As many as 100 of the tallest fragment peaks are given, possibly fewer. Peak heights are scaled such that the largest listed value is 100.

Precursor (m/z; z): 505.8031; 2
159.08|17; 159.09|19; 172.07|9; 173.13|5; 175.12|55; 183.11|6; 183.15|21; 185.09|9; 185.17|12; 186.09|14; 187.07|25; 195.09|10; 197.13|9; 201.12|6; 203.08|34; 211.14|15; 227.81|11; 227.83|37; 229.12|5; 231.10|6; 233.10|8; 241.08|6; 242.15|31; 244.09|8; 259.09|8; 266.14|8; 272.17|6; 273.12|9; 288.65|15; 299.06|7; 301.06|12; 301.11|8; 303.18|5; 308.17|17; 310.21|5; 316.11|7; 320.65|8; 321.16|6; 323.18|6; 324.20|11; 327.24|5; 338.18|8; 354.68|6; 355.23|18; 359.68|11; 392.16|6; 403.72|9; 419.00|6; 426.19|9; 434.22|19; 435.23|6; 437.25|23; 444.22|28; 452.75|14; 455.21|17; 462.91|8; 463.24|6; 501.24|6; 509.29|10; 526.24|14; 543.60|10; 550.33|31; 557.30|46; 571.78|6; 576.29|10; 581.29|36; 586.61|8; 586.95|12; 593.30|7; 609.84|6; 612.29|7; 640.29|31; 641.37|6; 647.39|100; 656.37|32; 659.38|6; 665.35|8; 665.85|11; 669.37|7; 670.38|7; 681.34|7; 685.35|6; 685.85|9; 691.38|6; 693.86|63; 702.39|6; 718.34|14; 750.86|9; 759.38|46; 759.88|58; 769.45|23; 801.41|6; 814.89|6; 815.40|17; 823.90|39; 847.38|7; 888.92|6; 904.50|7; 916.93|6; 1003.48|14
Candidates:
- AAVLVIGPDR	secure
Molecular formula: C45H79N13O13; Theoretical neutral mass: 1009.5920 Da; Intensity explained: 17%; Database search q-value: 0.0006; Neutral mass: 1009.592 Da
Fragment matches: y1 = 175.12; y5 = 557.30; y6 = 656.37; b3 = 242.15; y4 = 444.22; y7 = 769.45; b4 = 355.23; y2-17 = 273.12; a4 = 327.24

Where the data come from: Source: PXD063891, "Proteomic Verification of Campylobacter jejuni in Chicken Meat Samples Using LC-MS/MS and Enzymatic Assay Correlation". Bacterial colonies isolated from retail chicken meat, screened with a chromogenic hippuricase assay for Campylobacter jejuni, were analysed by shotgun proteomics to verify species identity. Isolates with both positive and negative enzymatic results were included. Sample details: material: bacterial colonies isolated from retail chicken meat; medium: selective agar, microaerobic, 37 °C; extract: whole-cell lysate, in-gel trypsin digest. The proteins were cleaved with trypsin. The spectra were recorded on Orbitrap Exploris 240.